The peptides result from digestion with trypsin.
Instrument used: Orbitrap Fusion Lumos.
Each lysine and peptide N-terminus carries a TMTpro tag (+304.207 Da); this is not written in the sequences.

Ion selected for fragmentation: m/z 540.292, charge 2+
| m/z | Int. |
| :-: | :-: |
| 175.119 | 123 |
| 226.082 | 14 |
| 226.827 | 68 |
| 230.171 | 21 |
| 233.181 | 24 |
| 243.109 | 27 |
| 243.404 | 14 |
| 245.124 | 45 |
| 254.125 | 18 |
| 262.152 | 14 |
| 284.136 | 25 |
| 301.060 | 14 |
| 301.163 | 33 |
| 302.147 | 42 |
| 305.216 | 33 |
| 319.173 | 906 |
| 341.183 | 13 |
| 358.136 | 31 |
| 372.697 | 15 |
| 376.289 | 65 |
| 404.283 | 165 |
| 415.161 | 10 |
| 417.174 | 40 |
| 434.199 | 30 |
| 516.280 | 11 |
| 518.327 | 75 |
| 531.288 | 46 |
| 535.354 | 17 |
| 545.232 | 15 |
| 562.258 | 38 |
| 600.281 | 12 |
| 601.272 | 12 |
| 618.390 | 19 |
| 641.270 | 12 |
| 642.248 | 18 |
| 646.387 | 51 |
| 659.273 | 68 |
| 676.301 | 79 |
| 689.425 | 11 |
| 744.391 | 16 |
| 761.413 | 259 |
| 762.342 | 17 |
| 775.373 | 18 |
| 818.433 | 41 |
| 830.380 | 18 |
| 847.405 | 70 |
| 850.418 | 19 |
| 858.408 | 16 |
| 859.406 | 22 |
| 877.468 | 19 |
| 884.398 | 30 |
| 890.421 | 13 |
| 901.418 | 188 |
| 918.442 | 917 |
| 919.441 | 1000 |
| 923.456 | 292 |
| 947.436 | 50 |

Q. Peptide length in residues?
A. 7 amino acid residues.

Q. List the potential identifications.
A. VNQDGSR
How sure: 0.99

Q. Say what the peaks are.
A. 175.119 = y1 | 262.152 = y2 | 319.173 = y3 | 434.199 = y4 | 562.258 = y5 | 676.301 = y6 | 404.283 = b1 | 518.327 = b2 | 646.387 = b3 | 761.413 = b4 | 818.433 = b5 | 245.124 = y2-NH3 | 301.163 = y3-H2O | 302.147 = y3-NH3 | 417.174 = y4-NH3 | 545.232 = y5-NH3 | 659.273 = y6-NH3 | 744.391 = b4-NH3 | 376.289 = a1 | 618.390 = a3 | 531.288 = p-H2O++ | 243.109 = int(NQ) | 358.136 = int(NQD) | 415.161 = int(NQDG) | 305.216 = cleaved tag

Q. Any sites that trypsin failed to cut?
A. Zero.

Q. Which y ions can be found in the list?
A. y1, y2, y3, y4, y5 and y6.